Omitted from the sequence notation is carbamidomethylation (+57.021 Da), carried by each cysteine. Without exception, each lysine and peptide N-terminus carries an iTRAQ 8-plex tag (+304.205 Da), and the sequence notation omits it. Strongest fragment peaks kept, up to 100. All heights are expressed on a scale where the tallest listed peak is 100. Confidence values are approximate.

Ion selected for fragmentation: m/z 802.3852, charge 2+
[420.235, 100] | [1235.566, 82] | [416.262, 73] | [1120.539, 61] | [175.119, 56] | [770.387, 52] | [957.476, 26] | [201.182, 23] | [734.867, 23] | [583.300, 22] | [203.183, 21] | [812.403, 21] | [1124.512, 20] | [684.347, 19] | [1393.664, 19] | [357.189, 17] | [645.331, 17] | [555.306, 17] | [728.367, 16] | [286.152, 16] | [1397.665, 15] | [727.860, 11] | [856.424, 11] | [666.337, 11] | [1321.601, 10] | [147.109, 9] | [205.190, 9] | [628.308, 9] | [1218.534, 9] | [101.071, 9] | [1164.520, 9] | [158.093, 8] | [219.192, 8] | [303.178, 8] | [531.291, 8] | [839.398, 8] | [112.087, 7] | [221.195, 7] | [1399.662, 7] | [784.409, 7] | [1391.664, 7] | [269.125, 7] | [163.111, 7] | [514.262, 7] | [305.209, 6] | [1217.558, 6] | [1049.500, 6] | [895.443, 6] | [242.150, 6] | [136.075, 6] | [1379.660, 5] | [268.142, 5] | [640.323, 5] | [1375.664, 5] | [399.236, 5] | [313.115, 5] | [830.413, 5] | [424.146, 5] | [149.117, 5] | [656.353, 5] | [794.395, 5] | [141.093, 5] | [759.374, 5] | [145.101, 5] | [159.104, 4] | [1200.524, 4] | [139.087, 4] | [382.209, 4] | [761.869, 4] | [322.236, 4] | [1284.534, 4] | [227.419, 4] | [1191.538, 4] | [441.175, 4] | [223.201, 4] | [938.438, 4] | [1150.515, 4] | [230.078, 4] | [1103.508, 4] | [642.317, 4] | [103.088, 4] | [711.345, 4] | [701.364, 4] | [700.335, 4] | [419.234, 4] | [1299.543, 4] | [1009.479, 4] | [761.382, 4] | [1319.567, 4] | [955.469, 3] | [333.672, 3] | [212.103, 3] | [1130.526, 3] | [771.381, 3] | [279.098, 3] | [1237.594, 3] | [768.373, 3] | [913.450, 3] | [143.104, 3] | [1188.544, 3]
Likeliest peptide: DYTQM[Oxidation]NDLQR
Match confidence: confident
Other contenders: none
Precursor mass error: -3.5 ppm
Cleavages seen: 9 of 9
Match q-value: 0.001
Protein: Glutathione peroxidase (A0A8C2Y4B4)
Position in protein: 57-66
Species: Capra hircus
Measured neutral mass: 1602.756 Da
Order not shown by the fragments: none
Ion assignments:
175.119: y1
303.178: y2
416.262: y3
531.291: y4
645.331: y5
420.235: b1
583.300: b2
684.347: b3
812.403: b4
158.093: y1-NH3
286.152: y2-NH3
399.236: y3-NH3
514.262: y4-NH3
628.308: y5-NH3
728.367: y6-CH4SO
856.424: y7-CH4SO
957.476: y8-CH4SO
1120.539: y9-CH4SO
666.337: b3-H2O
794.395: b4-H2O
895.443: b5-CH4SO
1124.512: b7-CH4SO
1237.594: b8-CH4SO
555.306: a2
656.353: a3
784.409: a4
770.387: parent-CH4SO^2
101.071: immonium Q
112.087: immonium R-NH3
136.075: immonium Y

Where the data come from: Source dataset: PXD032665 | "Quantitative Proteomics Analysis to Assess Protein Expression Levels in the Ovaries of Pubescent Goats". The sample originates from Capra hircus. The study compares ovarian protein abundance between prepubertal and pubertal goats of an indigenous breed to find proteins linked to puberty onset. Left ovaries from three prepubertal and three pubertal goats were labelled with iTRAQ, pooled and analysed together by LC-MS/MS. Conditions of this sample: strain: Anhui white goat; material: ovary; itraq mix: prepubertal and pubertal ovaries. The peptides come from proteins digested with trypsin. Recorded on Q Exactive HF.